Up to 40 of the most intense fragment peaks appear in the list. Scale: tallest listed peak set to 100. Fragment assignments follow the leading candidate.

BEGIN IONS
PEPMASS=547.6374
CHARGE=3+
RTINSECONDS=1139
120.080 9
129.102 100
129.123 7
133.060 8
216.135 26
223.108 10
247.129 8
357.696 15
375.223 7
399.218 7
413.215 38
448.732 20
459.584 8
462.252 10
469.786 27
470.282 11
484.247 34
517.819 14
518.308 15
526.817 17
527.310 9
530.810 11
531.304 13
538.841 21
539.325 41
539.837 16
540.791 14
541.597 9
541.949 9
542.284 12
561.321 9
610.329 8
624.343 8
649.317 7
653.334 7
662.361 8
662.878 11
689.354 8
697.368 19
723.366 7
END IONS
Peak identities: 216.135 [a3] | 247.129 [y2] | 375.223 [y3] | 413.215 [b8++] | 448.732 [b9++] | 462.252 [y4] | 484.247 [b10++] | 540.791 [b11++] | 542.284 [b6-H2O] | 561.321 [y5] | 697.368 [b7]
Proposed peptide: SGVKSTHQAAIVSKID
Confidence: 99%
Modifications: none
Elemental formula: C70H121N21O24
Calculated mass: 1639.8893 Da
Precursor error: +0.6 ppm
Intensity explained: 31%
Cleavages seen: 8 of 15
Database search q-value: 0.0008
From protein: Caldesmon (CALD1, Q05682)
Position in protein: 661-676

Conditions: Taxonomy: Homo sapiens. Sample details: material: blood serum; clinical group: healthy; extract: endogenous peptides (below 10 kDa ultrafiltrate, C18 desalted). The peptides were analyzed without enzymatic digestion. MS used: Q Exactive HF.